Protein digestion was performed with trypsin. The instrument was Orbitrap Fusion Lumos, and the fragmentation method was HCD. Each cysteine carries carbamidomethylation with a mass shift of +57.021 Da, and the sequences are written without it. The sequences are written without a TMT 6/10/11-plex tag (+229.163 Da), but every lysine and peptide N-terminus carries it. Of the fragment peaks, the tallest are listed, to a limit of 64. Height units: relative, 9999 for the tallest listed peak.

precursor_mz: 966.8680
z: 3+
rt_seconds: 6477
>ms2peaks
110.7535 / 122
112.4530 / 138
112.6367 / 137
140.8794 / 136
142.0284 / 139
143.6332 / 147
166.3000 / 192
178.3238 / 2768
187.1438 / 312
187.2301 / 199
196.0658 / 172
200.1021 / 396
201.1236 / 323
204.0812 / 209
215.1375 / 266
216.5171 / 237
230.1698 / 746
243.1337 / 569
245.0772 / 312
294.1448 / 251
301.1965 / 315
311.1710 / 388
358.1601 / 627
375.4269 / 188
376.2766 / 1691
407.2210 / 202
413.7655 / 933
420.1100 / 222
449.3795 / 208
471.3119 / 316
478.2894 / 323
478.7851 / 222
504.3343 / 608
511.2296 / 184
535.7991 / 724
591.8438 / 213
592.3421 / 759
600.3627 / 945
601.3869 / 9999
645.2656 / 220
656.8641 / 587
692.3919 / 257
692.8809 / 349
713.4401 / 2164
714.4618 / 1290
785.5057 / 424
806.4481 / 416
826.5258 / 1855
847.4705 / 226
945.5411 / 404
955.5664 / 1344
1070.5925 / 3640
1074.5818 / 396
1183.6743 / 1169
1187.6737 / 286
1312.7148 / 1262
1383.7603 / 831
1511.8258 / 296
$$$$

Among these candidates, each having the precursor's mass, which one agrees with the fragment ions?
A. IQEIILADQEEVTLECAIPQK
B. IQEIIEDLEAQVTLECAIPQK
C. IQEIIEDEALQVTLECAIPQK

B, namely IQEIIEDLEAQVTLECAIPQK.

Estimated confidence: 99%
Peaks accounted for: 376.2766 is y1, 504.3343 is y2, 601.3869 is y3, 301.1965 is y3++, 714.4618 is y4, 785.5057 is y5, 945.5411 is y6, 1074.5818 is y7, 1187.6737 is y8, 471.3119 is b2, 600.3627 is b3, 713.4401 is b4, 826.5258 is b5, 955.5664 is b6, 1070.5925 is b7, 1183.6743 is b8, 1312.7148 is b9, 1383.7603 is b10, 1511.8258 is b11, 187.1438 is int. TL-CO, 200.1021 is int. AQ, 201.1236 is int. VT, 215.1375 is int. TL, 243.1337 is int. EI, 245.0772 is int. ED, 358.1601 is int. IED, 230.1698 is intact tag